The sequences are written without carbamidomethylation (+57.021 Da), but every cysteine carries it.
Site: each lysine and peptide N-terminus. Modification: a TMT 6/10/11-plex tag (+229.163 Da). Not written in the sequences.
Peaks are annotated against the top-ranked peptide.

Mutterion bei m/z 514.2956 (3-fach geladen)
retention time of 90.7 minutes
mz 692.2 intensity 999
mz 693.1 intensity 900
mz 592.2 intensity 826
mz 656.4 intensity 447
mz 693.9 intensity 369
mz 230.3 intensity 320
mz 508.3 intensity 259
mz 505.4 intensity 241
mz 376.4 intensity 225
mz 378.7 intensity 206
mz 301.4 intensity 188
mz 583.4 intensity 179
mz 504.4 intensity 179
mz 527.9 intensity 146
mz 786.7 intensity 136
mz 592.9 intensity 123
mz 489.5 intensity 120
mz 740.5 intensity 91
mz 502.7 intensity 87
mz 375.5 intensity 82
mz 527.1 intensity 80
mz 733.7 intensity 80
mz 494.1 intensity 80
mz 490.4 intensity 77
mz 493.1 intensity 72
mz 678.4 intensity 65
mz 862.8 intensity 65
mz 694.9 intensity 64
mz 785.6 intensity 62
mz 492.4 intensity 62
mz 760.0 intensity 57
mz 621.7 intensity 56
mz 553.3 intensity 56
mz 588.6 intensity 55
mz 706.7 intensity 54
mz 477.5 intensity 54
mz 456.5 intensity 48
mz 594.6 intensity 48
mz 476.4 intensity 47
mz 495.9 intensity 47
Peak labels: y1 +K at 376.4, y2 +E[Cation:Na] at 527.1, y5 +GVG at 740.5, y9 2+ at 592.2
Possible sequences:
1. EVMIVGVGEK, carrying a sodium ion in place of a proton (+21.982 Da) at an undetermined site - strong, 90%
From protein: ATP synthase F(1) complex subunit gamma, mitochondrial (Atp5f1c, Q91VR2); Measured neutral mass: 1539.865 Da

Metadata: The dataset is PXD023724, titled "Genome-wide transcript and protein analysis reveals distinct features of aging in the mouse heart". The origin of the sample is Mus musculus. Cross-sectional aging study of hearts from genetically diverse Diversity Outbred mice at 6, 12 and 18 months of age, combining transcriptome and TMT proteome data to find age-related changes and genetic loci modulating them. Ten mice of mixed age and sex were labelled per TMT 10-plex batch, and each batch was fractionated. Recorded for this sample: strain: Diversity Outbred; material: heart; mixed in run: 10 mice of ages 6, 12 and 18 months, both sexes. The proteins had been digested by trypsin. MS instrument: Orbitrap Fusion | fragmentation: CID. Fragments were measured at unit resolution, so match them within 0.5 m/z.